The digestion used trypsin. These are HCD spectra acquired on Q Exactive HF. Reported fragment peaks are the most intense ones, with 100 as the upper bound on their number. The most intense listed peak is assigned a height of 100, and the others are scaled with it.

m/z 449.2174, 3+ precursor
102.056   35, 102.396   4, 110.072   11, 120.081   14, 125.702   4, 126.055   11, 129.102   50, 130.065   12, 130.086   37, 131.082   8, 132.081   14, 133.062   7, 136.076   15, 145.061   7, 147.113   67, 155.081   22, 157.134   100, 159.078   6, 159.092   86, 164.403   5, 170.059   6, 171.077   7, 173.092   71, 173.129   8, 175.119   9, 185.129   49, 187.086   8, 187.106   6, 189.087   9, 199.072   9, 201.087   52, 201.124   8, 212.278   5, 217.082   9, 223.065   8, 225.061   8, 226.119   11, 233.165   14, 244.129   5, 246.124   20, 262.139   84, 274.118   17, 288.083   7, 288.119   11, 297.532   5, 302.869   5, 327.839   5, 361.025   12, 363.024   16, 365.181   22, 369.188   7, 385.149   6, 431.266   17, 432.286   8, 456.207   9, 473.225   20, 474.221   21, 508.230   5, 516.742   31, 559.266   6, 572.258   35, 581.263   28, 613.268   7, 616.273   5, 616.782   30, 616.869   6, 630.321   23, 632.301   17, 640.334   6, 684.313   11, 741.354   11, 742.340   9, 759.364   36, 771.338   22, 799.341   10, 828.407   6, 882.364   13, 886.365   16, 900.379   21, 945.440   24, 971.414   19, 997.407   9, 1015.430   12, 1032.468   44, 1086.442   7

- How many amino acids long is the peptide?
  It contains 11 residues.

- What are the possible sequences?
  LAESWERPDDK, probability 0.99

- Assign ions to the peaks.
  102.06 -> E immonium | 129.10 -> y1-H2O | 130.09 -> y1-NH3 | 147.11 -> y1 | 157.13 -> a2 | 159.09 -> W immonium | 173.09 -> AE-CO internal | 185.13 -> b2 | 189.09 -> y3++ | 199.07 -> ES-H2O internal | 201.09 -> AE internal | 217.08 -> ES internal | 244.13 -> y2-H2O | 246.12 -> SW-CO internal | 262.14 -> y2 | 274.12 -> SW internal | 288.12 -> AES internal | 369.19 -> RPD internal | 456.21 -> y4-H2O | 473.23 -> y7++ | 474.22 -> y4 | 508.23 -> y8-NH3++ | 516.74 -> y8++ | 559.27 -> SWER internal | 572.26 -> y9-H2O++ | 581.26 -> y9++ | 616.78 -> y10++ | 630.32 -> y5 | 741.35 -> y6-H2O | 742.34 -> y6-NH3 | 759.36 -> y6 | 945.44 -> y7 | 1032.47 -> y8